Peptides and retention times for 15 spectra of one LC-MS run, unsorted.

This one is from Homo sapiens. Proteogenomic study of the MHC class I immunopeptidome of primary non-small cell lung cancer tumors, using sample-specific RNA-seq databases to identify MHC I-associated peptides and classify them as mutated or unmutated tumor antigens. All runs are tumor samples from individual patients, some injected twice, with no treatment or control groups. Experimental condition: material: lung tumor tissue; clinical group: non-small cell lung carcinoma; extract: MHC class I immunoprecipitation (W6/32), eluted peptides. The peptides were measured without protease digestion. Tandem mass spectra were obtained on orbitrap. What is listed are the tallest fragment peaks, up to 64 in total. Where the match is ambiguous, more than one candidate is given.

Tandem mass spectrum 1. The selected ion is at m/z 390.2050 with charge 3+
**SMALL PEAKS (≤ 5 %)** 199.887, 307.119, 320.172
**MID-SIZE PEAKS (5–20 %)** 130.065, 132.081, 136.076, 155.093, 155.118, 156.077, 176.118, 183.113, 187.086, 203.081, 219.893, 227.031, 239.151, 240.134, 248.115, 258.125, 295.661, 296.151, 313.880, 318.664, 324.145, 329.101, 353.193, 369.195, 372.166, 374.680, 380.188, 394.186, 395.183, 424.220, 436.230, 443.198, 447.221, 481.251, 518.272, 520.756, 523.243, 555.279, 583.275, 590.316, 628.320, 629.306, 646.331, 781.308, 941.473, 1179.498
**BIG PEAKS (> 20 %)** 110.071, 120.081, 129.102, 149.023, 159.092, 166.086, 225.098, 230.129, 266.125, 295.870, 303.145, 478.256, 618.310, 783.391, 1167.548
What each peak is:
m/z 166.086: y1
m/z 303.145: y2
m/z 518.272: y4
m/z 646.331: y5
m/z 783.391: y6
m/z 520.756: y8(2+)
m/z 372.166: y3-H2O
m/z 628.320: y5-H2O
m/z 629.306: y5-NH3
m/z 183.113: b2-NH3
m/z 369.195: b3-NH3
m/z 353.193: KSH internal
m/z 395.183: AWH internal
m/z 481.251: HQKS internal
m/z 523.243: AWHQ internal
m/z 110.071: imm H
m/z 120.081: imm F
m/z 159.092: imm W
Top candidate: KAWHQKSHF
ID confidence: secure, 99%
Retention time: 17.5 min

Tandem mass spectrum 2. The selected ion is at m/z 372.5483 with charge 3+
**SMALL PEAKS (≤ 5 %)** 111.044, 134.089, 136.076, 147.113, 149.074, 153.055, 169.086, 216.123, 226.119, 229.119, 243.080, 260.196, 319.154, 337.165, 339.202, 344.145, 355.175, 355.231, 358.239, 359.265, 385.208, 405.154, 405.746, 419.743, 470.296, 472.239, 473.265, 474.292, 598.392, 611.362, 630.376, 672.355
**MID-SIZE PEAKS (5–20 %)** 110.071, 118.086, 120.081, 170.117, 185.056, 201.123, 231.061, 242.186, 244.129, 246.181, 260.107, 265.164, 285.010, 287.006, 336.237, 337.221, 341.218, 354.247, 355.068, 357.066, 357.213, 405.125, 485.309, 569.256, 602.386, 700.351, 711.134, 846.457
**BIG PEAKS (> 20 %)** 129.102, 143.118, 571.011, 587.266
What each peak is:
m/z 118.086: y1
m/z 246.181: y2
m/z 359.265: y3
m/z 474.292: y4
m/z 602.386: y5
m/z 358.239: y6(2+)
m/z 473.265: y8(2+)
m/z 143.118: a2
m/z 344.145: LDD internal
m/z 357.213: DIK internal
m/z 470.296: IKDL internal
m/z 472.239: DDIK internal
m/z 485.309: KDLK internal
Top candidate: GLDDIKDLKV
ID confidence: secure, 99%
Retention time: 53.3 min

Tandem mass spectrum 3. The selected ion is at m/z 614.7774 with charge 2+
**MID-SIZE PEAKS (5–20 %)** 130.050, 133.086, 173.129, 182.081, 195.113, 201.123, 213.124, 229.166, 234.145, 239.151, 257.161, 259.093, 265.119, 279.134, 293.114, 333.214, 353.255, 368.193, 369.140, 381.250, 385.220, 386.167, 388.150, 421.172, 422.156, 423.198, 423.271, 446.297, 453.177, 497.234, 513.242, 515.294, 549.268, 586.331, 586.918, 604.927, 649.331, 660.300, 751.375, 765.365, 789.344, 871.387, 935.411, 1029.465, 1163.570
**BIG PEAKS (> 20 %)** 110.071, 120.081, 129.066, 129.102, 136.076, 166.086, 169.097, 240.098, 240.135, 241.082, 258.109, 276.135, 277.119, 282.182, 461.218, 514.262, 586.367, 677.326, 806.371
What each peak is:
m/z 166.086: y1
m/z 257.161: b2
m/z 385.220: b3
m/z 514.262: b4
m/z 677.326: b5
m/z 806.371: b6
m/z 935.411: b7
m/z 276.135: y2-H2O
m/z 277.119: y2-NH3
m/z 239.151: b2-H2O
m/z 240.135: b2-NH3
m/z 368.193: b3-NH3
m/z 497.234: b4-NH3
m/z 660.300: b5-NH3
m/z 789.344: b6-NH3
m/z 229.166: a2
m/z 649.331: a5
m/z 386.167: QQE internal
m/z 421.172: QEY internal
m/z 422.156: EYE internal
m/z 120.081: imm F
m/z 136.076: imm Y
Top candidate: KQQEYEEQF
ID confidence: secure, 99%
Retention time: 34.4 min

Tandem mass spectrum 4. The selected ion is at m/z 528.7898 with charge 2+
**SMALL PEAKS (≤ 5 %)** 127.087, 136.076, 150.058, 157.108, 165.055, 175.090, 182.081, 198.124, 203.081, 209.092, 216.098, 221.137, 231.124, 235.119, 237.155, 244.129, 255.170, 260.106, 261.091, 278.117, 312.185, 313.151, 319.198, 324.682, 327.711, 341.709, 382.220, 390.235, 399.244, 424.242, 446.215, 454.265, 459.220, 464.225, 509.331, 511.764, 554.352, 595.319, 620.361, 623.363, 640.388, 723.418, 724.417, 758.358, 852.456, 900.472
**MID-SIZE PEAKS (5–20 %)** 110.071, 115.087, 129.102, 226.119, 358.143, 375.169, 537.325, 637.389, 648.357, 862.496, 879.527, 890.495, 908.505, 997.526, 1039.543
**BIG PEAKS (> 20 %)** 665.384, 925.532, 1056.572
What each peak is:
m/z 150.058: y1
m/z 278.117: y2
m/z 375.169: y3
m/z 900.472: y7
m/z 554.352: b4
m/z 341.709: b5(2+)
m/z 390.235: b6(2+)
m/z 454.265: b7(2+)
m/z 260.106: y2-H2O
m/z 261.091: y2-NH3
m/z 358.143: y3-NH3
m/z 424.242: b3-NH3
m/z 537.325: b4-NH3
m/z 665.384: b5-NH3
m/z 890.495: b7-NH3
m/z 1056.572: precursor
Top candidate: RQRIQPQM
ID confidence: secure, 99%
Retention time: 23.5 min

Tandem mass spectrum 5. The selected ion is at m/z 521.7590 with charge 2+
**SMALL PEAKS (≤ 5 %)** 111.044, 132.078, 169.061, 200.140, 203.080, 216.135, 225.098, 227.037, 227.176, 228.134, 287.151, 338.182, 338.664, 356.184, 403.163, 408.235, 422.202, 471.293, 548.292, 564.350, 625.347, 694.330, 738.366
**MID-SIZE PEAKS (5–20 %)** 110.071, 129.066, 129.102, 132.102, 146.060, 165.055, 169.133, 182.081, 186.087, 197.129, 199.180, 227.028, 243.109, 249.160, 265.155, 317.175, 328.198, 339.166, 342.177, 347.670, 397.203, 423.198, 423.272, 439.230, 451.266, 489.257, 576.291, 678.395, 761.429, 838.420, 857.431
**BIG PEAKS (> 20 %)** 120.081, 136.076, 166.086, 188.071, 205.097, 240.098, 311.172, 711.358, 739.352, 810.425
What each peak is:
m/z 205.097: y1
m/z 857.431: y6
m/z 186.087: b2
m/z 489.257: b4
m/z 576.291: b5
m/z 739.352: b6
m/z 838.420: b7
m/z 169.061: b2-NH3
m/z 548.292: a5
m/z 711.358: a6
m/z 810.425: a7
m/z 120.081: imm F
m/z 136.076: imm Y
Top candidate: GQFRSYVW
ID confidence: secure, 98%
Retention time: 57.4 min

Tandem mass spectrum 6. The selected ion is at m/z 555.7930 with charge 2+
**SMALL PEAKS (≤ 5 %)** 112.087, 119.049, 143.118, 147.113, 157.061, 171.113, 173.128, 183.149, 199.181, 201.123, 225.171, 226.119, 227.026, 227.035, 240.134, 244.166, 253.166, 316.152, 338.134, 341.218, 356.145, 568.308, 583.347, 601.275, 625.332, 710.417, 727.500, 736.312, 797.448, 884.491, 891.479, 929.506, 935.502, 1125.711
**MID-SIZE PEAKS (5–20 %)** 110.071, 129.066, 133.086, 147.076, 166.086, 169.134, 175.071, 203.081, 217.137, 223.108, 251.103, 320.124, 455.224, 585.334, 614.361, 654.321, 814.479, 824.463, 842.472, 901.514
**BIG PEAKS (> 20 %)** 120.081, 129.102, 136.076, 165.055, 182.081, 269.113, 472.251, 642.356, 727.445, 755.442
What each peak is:
m/z 182.081: y1
m/z 269.113: y2
m/z 356.145: y3
m/z 472.251: b4
m/z 585.334: b5
m/z 642.356: b6
m/z 755.442: b7
m/z 842.472: b8
m/z 929.506: b9
m/z 251.103: y2-H2O
m/z 338.134: y3-H2O
m/z 253.166: b2-NH3
m/z 455.224: b4-NH3
m/z 568.308: b5-NH3
m/z 625.332: b6-NH3
m/z 824.463: b8-H2O
m/z 614.361: a6
m/z 727.445: a7
m/z 814.479: a8
m/z 901.514: a9
m/z 143.118: LG-CO internal
m/z 147.076: SS-CO internal
m/z 157.061: SS-H2O internal
m/z 171.113: LG internal
m/z 173.128: LS-CO internal
m/z 175.071: SS internal
m/z 201.123: LS internal
m/z 316.152: LSD internal
m/z 112.087: imm R-NH3
m/z 136.076: imm Y
Top candidate: RLSDLGISSY
ID confidence: secure, 99%
Retention time: 49.1 min

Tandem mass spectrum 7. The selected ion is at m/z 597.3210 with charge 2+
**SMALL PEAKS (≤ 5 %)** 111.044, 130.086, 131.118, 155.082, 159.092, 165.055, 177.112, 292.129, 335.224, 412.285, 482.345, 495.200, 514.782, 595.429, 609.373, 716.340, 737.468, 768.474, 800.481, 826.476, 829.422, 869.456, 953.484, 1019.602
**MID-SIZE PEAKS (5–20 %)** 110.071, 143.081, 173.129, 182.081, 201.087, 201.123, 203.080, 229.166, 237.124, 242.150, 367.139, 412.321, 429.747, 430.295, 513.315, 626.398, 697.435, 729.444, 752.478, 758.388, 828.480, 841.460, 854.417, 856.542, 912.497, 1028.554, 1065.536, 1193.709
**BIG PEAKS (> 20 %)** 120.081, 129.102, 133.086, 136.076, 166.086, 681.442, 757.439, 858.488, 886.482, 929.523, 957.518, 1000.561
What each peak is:
m/z 166.086: y1
m/z 237.124: y2
m/z 1065.536: y9
m/z 513.315: b4
m/z 626.398: b5
m/z 757.439: b6
m/z 886.482: b7
m/z 957.518: b8
m/z 1028.554: b9
m/z 514.782: b9(2+)
m/z 609.373: b5-NH3
m/z 869.456: b7-NH3
m/z 729.444: a6
m/z 858.488: a7
m/z 929.523: a8
m/z 1000.561: a9
m/z 143.081: AA internal
m/z 201.087: EA internal
m/z 120.081: imm F
Top candidate: KLRDLMEAAF
ID confidence: secure, 99%
Retention time: 61.7 min

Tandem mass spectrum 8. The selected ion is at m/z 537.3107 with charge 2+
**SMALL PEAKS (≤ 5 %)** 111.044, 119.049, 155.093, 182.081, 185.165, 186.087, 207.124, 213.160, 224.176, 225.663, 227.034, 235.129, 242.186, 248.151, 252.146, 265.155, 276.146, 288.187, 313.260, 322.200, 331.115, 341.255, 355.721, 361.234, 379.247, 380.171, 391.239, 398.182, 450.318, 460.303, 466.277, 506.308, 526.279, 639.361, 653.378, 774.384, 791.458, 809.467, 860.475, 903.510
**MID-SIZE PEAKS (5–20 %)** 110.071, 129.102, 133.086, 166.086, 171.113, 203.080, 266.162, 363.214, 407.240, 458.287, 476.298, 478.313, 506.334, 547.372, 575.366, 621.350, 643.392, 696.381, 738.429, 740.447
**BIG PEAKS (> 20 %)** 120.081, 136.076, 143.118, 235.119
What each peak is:
m/z 166.086: y1
m/z 265.155: y2
m/z 506.334: y4
m/z 643.392: y5
m/z 322.200: y5(2+)
m/z 740.447: y6
m/z 903.510: y7
m/z 171.113: b2
m/z 696.381: b6
m/z 809.467: b7
m/z 791.458: b7-H2O
m/z 143.118: a2
m/z 185.165: LV-CO internal
m/z 207.124: PH-CO internal
m/z 213.160: LV internal
m/z 235.119: PH internal
m/z 242.186: KL internal
m/z 266.162: HK internal
m/z 341.255: KLV internal
m/z 363.214: PHK internal
m/z 379.247: HKL internal
m/z 398.182: YPH internal
m/z 476.298: PHKL internal
m/z 478.313: HKLV internal
m/z 526.279: YPHK internal
m/z 575.366: PHKLV internal
m/z 110.071: imm H
m/z 120.081: imm F
m/z 136.076: imm Y
Top candidate: GIYPHKLVF
ID confidence: secure, 99%
Retention time: 54.5 min

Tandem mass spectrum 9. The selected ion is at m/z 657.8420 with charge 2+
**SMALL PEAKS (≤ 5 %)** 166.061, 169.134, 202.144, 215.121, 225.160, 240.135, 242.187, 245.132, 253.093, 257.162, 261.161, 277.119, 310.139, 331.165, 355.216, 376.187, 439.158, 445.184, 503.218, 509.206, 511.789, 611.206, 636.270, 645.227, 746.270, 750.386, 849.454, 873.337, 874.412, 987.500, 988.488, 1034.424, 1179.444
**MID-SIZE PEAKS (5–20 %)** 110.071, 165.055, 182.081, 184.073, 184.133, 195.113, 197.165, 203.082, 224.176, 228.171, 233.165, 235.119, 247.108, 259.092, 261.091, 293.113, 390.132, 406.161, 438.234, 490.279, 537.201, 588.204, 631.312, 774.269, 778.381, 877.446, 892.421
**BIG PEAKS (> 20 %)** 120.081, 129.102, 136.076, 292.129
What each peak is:
m/z 182.081: y1
m/z 310.139: y2
m/z 438.234: y3
m/z 242.187: b2
m/z 631.312: b5
m/z 778.381: b6
m/z 877.446: b7
m/z 292.129: y2-H2O
m/z 293.113: y2-NH3
m/z 224.176: b2-H2O
m/z 225.160: b2-NH3
m/z 355.216: b3-H2O
m/z 750.386: a6
m/z 849.454: a7
m/z 376.187: EFV internal
m/z 390.132: MEE internal
m/z 406.161: EEF internal
m/z 503.218: LMEE internal
m/z 537.201: MEEF internal
m/z 120.081: imm F
m/z 136.076: imm Y
Top candidate: KLMEEFVKQY
ID confidence: secure, 99%
Retention time: 47.5 min

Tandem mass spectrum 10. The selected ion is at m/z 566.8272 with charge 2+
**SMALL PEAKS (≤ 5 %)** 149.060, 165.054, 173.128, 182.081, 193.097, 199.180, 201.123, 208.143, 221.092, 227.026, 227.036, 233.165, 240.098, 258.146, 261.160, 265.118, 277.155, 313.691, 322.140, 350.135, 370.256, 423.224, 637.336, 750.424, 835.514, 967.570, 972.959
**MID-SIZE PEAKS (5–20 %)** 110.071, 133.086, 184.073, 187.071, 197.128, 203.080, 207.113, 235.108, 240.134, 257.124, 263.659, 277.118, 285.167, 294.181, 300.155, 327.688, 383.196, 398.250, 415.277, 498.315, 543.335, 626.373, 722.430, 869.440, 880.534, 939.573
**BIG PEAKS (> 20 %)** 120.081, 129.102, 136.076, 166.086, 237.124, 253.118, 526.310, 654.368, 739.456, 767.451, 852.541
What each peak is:
m/z 166.086: y1
m/z 253.118: y2
m/z 285.167: b2
m/z 398.250: b3
m/z 526.310: b4
m/z 263.659: b4(2+)
m/z 654.368: b5
m/z 327.688: b5(2+)
m/z 767.451: b6
m/z 880.534: b7
m/z 967.570: b8
m/z 235.108: y2-H2O
m/z 637.336: b5-NH3
m/z 750.424: b6-NH3
m/z 370.256: a3
m/z 498.315: a4
m/z 626.373: a5
m/z 739.456: a6
m/z 852.541: a7
m/z 939.573: a8
m/z 173.128: IS-CO internal
m/z 201.123: IS internal
m/z 257.124: QQ internal
m/z 120.081: imm F
Top candidate: RQLQQLISF
ID confidence: secure, 99%
Retention time: 65.3 min

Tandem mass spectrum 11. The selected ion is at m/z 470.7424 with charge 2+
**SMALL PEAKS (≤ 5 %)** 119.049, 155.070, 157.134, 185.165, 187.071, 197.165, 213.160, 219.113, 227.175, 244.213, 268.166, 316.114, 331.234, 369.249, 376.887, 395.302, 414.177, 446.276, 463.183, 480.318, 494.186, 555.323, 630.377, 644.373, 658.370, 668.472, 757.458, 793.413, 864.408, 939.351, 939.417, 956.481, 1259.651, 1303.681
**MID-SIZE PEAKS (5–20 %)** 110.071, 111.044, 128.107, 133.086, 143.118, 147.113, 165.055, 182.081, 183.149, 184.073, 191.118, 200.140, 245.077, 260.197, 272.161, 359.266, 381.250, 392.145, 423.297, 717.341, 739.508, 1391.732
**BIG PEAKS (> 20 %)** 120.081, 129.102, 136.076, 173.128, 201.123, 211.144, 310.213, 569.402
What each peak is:
m/z 260.197: y2
m/z 331.234: y3
m/z 793.413: y7
m/z 219.113: b2
m/z 463.183: b4
m/z 191.118: a2
m/z 316.114: ADE internal
m/z 392.145: DEF internal
m/z 120.081: imm F
Top candidate: FADEFAKL
ID confidence: probable, 90%
Probable co-eluting peptide: SIAVPIVLK/2 at m/z 470.32, with y1 147.113, b2 201.123, b3 272.161, y3 359.266, y5 569.402, y6 668.472, y7 739.508
Retention time: 57.8 min

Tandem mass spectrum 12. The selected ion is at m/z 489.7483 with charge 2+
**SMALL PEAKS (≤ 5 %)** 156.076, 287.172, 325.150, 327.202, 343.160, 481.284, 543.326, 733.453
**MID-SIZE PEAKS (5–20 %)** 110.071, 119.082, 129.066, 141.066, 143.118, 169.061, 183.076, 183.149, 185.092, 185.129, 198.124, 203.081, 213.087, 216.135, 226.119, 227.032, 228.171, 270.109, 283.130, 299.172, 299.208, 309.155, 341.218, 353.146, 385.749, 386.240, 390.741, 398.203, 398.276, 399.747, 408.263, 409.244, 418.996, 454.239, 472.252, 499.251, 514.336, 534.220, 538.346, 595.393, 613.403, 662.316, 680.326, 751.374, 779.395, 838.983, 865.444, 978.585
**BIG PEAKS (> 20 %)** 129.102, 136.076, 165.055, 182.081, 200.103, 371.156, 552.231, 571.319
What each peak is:
m/z 182.081: y1
m/z 283.130: y2
m/z 552.231: y5
m/z 680.326: y6
m/z 779.395: y7
m/z 200.103: b2
m/z 299.172: b3
m/z 534.220: y5-H2O
m/z 662.316: y6-H2O
m/z 183.076: b2-NH3
m/z 270.109: PDG internal
m/z 371.156: PDGT internal
m/z 398.203: KPDG internal
m/z 136.076: imm Y
Top candidate: AQVKPDGTY
ID confidence: secure, 99%
Retention time: 20.3 min

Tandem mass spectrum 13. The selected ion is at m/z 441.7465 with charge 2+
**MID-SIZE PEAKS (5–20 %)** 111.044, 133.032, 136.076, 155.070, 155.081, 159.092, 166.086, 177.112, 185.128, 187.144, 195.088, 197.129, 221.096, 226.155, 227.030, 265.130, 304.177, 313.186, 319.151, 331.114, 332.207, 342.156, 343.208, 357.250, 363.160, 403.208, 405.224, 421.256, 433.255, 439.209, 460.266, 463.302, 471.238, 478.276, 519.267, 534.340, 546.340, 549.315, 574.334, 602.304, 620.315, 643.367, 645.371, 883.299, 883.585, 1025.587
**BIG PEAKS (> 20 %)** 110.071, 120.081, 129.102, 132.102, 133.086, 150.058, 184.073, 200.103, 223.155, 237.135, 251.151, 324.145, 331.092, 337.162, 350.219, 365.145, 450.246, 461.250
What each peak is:
m/z 150.058: y1
m/z 221.096: y2
m/z 471.238: y4
m/z 200.103: b2
m/z 313.186: b3
m/z 549.315: b5
m/z 645.371: b6-NH3
m/z 110.071: imm H
Top candidate: AQIVHIAM
ID confidence: probable, 95%
Runners-up: QLVHALAM (outside chance, 5%)
Another sequence also explains some of the peaks.
Retention time: 50.2 min

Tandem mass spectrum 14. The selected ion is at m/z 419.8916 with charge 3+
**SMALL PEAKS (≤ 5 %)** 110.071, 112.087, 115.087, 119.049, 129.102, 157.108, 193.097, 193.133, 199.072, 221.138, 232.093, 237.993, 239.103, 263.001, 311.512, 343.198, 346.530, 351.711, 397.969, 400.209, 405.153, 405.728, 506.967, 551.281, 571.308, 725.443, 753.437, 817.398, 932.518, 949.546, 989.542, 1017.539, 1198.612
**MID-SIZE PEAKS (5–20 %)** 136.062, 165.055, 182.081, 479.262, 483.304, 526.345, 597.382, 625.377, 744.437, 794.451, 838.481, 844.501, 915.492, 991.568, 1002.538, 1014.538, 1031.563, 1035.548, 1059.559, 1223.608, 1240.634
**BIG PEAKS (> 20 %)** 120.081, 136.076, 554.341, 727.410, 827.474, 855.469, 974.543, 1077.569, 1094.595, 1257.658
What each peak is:
m/z 182.081: y1
m/z 239.103: y2
m/z 817.398: y6
m/z 551.281: y8(2+)
m/z 221.138: b3(2+)
m/z 744.437: b5
m/z 571.308: b4-NH3
m/z 727.410: b5-NH3
m/z 855.469: b6-NH3
m/z 1002.538: b7-NH3
m/z 1059.559: b8-NH3
m/z 1257.658: precursor
m/z 112.087: imm R-NH3
m/z 120.081: imm F
m/z 136.076: imm Y
Top candidate: RQRFRQFGY
ID confidence: secure, 99%
Retention time: 33.4 min

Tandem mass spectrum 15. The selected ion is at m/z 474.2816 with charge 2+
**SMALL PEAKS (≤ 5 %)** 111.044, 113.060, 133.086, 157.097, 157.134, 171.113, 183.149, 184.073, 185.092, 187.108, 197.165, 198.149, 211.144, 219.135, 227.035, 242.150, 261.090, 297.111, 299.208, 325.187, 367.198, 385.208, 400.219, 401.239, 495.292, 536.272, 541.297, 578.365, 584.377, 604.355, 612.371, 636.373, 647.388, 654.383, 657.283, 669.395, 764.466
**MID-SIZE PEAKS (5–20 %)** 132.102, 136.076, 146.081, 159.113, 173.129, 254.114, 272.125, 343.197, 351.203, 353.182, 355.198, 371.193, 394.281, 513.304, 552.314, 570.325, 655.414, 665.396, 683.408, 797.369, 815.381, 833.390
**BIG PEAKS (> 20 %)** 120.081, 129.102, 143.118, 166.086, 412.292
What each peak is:
m/z 166.086: y1
m/z 536.272: y5
m/z 171.113: b2
m/z 299.208: b3
m/z 412.292: b4
m/z 683.408: b7
m/z 394.281: b4-H2O
m/z 578.365: b6-H2O
m/z 665.396: b7-H2O
m/z 764.466: b8-H2O
m/z 143.118: a2
m/z 655.414: a7
m/z 157.097: PS-CO internal
m/z 159.113: SV-CO internal
m/z 183.149: LP-CO internal
m/z 185.092: PS internal
m/z 187.108: SV internal
m/z 211.144: LP internal
m/z 254.114: PSS-H2O internal
m/z 272.125: PSS internal
m/z 371.193: PSSV internal
m/z 385.208: LPSS internal
m/z 120.081: imm F
Top candidate: GIKLPSSVF
ID confidence: secure, 98%
Retention time: 63.3 min